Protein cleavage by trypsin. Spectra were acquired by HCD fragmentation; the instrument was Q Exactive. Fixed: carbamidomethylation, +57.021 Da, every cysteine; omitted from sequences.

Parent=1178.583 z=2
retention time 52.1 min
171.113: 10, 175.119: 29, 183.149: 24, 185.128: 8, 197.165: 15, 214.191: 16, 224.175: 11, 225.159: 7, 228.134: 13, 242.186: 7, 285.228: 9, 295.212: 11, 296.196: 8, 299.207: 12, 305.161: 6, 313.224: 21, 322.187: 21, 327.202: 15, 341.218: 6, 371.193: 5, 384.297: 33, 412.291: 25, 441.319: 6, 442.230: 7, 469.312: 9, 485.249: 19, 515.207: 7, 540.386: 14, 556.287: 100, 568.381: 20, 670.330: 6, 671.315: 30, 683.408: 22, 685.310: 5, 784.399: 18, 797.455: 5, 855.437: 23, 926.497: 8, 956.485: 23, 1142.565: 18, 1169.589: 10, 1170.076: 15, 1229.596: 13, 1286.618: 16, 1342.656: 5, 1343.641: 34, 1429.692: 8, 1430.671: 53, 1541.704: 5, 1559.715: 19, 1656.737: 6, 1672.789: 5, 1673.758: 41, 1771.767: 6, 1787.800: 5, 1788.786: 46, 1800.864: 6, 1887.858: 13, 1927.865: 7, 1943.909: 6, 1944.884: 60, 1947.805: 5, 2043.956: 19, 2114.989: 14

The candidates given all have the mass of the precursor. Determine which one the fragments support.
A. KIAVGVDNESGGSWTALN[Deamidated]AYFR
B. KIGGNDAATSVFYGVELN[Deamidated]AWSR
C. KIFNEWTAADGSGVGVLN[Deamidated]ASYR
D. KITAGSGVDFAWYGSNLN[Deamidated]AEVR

The answer is A.

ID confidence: secure
What each peak is: 175.119 [y(1)] | 322.187 [y(2)] | 485.249 [y(3)] | 556.287 [y(4)] | 671.315 [y(5)] | 784.399 [y(6)] | 855.437 [y(7)] | 956.485 [y(8)] | 1142.565 [y(9)] | 1229.596 [y(10)] | 1286.618 [y(11)] | 1343.641 [y(12)] | 1430.671 [y(13)] | 1559.715 [y(14)] | 1673.758 [y(15)] | 1788.786 [y(16)] | 1887.858 [y(17)] | 1944.884 [y(18)] | 2043.956 [y(19)] | 2114.989 [y(20)] | 242.186 [b(2)] | 313.224 [b(3)] | 412.291 [b(4)] | 469.312 [b(5)] | 568.381 [b(6)] | 683.408 [b(7)] | 797.455 [b(8)] | 926.497 [b(9)] | 1800.864 [b(18)] | 305.161 [y(2)-NH3] | 1541.704 [y(14)-H2O] | 1656.737 [y(15)-NH3] | 1771.767 [y(16)-NH3] | 1927.865 [y(18)-NH3] | 224.175 [b(2)-H2O] | 225.159 [b(2)-NH3] | 295.212 [b(3)-H2O] | 296.196 [b(3)-NH3] | 214.191 [a(2)] | 285.228 [a(3)] | 384.297 [a(4)] | 441.319 [a(5)] | 540.386 [a(6)] | 1169.589 [precursor-H2O 2+] | 1170.076 [precursor-NH3 2+] | 171.113 [internal-AV] | 185.128 [internal-IA] | 228.134 [internal-AVG] | 327.202 [internal-AVGV] | 341.218 [internal-IAVG] | 371.193 [internal-VGVD]